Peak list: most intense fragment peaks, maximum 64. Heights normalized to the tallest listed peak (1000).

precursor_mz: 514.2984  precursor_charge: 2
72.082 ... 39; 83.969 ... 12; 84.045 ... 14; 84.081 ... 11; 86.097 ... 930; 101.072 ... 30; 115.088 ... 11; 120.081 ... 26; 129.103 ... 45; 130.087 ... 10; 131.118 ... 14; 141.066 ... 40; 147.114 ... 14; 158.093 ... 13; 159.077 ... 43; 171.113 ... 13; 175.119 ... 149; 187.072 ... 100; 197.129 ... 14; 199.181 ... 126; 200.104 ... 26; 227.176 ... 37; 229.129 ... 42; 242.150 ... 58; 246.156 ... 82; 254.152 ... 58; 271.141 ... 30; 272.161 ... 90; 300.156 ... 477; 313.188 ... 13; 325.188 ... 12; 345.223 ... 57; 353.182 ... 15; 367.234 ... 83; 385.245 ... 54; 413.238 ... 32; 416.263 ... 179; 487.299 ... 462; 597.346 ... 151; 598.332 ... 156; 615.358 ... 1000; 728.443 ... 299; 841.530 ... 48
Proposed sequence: ADLIQAAVAR
Probability correct: 99%
Modifications: none
Formula: C44H78N14O14
Matched intensity: 90%
Organism: Sordaria macrospora
Measured neutral mass: 1026.582 Da
Peak annotations:
72.082  immonium V
84.045  immonium Q-NH3
86.097  immonium L/I
101.072  immonium Q
158.093  y1-NH3
159.077  a2
171.113  internal AV
175.119  y1
187.072  b2
199.181  internal LI-CO
200.104  internal QA
227.176  internal LI
229.129  y2-NH3
242.150  internal IQ
246.156  y2
271.141  internal QAA
272.161  a3
300.156  b3
313.188  internal IQA
345.223  y3
385.245  a4
413.238  b4
416.263  y4
487.299  y5
598.332  y6-NH3
615.358  y6
728.443  y7
841.530  y8

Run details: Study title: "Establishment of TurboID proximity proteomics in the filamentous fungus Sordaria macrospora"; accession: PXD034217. The sample analysed here came from Sordaria macrospora. Experimental condition: material: mycelium; medium: Sordaria Westergaard's medium with 50 nM biotin and 40 mg/L arginine; time: 4 days growth; treatment: biotin boost 10 µM, 30 min; extract: biotin affinity purification (Strep-Tactin). The digest was prepared with trypsin. Instrument: Q Exactive HF. Processing: isotope clusters collapsed and converted to charge 1; other peaks left as measured.